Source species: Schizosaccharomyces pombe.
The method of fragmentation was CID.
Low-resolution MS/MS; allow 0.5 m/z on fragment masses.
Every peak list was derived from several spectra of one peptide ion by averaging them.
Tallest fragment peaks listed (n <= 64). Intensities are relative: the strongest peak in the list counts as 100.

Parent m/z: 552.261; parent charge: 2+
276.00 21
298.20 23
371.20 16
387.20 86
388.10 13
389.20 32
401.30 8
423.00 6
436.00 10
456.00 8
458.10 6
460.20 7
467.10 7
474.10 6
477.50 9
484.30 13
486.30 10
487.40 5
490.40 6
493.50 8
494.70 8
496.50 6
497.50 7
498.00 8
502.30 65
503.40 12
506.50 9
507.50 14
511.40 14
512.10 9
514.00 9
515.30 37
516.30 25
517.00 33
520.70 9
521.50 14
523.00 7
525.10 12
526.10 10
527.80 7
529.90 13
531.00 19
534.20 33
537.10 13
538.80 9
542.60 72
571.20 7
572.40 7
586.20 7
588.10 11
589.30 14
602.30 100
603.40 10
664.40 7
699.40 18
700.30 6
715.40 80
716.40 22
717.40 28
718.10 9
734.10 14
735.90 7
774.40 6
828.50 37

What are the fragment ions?
b2 276.00
b3-H2O 371.20
y3 387.20
y3 iso1 388.10
b3 389.20
b4-H2O 484.30
b4 502.30
b4 iso1 503.40
y4 515.30
b5-H2O 571.20
b5 589.30
y5 602.30
y5 iso1 603.40
b6-H2O 699.40
y6 715.40
y6 iso1 716.40
b6 717.40
y7 828.50

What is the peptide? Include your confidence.
#1 DC(cam)ILSQPDR, 99%

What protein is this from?
Pentatricopeptide repeat-containing protein 8, mitochondrial (ppr8, O94615), residues 449 to 457.

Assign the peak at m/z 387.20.
m/z 387.20 is identified as y3, representing the last 3 residues (PDR), charge 1+.

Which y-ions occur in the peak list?
y3, y4, y5, y6 and y7.